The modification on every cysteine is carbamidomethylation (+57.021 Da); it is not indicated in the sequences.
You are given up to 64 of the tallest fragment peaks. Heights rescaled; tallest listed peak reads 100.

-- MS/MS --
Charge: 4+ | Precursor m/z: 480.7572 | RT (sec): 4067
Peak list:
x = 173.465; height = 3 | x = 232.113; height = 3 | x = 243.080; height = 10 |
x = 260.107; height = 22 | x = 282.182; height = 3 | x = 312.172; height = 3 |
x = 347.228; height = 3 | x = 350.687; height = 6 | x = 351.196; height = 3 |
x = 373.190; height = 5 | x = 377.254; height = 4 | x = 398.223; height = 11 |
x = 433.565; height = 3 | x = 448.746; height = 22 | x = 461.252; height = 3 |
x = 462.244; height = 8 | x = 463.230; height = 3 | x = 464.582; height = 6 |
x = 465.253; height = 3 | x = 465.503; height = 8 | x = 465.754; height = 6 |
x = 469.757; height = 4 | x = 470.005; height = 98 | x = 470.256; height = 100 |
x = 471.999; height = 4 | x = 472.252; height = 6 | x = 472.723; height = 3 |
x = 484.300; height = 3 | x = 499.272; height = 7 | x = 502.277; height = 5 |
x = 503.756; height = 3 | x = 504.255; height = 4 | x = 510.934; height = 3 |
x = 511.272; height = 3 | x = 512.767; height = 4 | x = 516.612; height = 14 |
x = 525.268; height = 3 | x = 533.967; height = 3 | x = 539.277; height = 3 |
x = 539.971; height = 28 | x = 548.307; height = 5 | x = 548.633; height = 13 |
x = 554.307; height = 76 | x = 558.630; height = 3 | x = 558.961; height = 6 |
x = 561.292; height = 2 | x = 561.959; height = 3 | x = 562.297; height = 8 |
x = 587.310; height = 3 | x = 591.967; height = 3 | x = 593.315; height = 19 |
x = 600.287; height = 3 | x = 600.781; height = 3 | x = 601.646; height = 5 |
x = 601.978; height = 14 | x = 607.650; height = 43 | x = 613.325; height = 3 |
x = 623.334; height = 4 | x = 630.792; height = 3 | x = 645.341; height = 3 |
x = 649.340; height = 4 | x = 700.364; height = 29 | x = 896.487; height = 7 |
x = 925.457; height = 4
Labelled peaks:
a2 232.113
b2 260.107
b5^2 312.172
y3 347.228
y6^2 350.687
b3 373.190
y8^2 448.746
b7^2 462.244
y9^2 499.272
b8-H2O^2 503.756
b8-NH3^2 504.255
b8^2 512.767
y13^3 516.612
b13^3 525.268
y14^3 554.307
b9^2 561.292
b15^3 591.967
y15^3 607.650
y5 613.325
b5 623.334
b11-H2O^2 645.341
y11^2 649.340
y6 700.364
y8 896.487
Match: VCLLHEK(carb)TPVSEHVTK (good, 85%)
Modifications: carbamylation on K7
Share of listed intensity explained: 40%
Cleavages seen: 11 of 15
Protein: Albumin (Alb, P07724)
Location: 484-499
Species: Mus musculus
Measured neutral mass: 1919.000 Da

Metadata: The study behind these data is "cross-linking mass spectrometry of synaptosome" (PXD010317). The sample derives from Mus musculus. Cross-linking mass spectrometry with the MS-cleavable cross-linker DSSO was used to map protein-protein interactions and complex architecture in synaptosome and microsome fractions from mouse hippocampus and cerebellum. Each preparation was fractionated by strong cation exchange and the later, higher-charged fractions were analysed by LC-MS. Recorded for this sample: run type: fraction series; strain: C57BL/6; material: cerebellum; extract: synaptosome fraction; treatment: DSSO cross-linking; fraction: SCX fraction 18. Digestion was done with trypsin. MS2 spectra: CID, acquired on LTQ Orbitrap Elite.